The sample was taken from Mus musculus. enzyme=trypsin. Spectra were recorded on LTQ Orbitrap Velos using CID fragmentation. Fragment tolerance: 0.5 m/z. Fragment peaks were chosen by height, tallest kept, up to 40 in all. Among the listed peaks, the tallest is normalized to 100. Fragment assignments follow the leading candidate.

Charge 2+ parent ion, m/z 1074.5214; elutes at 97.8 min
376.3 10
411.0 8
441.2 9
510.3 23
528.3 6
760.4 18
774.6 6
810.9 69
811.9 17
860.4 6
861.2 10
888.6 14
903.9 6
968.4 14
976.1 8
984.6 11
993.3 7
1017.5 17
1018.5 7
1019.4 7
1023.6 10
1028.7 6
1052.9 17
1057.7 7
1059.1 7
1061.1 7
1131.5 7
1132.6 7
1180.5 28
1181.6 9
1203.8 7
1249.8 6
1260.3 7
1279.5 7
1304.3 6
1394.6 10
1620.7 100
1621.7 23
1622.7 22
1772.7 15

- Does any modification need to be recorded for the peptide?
  Yes. What should be reported: N-ethylmaleimide on C1, N-ethylmaleimide on C13 and a TMT 6/10/11-plex tag on K15.

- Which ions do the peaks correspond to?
  1620.7 -> y11, 810.9 -> y11 2+, 1180.5 -> y7, 1621.7 -> y11 isotope, 510.3 -> b4-H2O, 760.4 -> y4, 1017.5 -> y6, 1772.7 -> b14, 888.6 -> y5, 968.4 -> b8, 376.3 -> y1, 1394.6 -> y9, 1181.6 -> y7 isotope, 411.0 -> b3-H2O, 1018.5 -> y6 isotope, 1131.5 -> b9, 860.4 -> y12 2+, 903.9 -> y13 2+, 528.3 -> b4

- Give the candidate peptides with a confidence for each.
  C(+125.05)ISVPEDVYEQGC(+125.05)VK(+229.16)
How sure: almost certain

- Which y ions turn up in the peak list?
  y1, y4, y5, y6, y7, y9, y11, y12 and y13.

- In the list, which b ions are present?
  b4, b8, b9 and b14.

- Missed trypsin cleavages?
  Missed sites: 0.

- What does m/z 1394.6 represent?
  m/z 1394.6 is y9: the last 9 residues (DVYEQGCVK), charge 1+.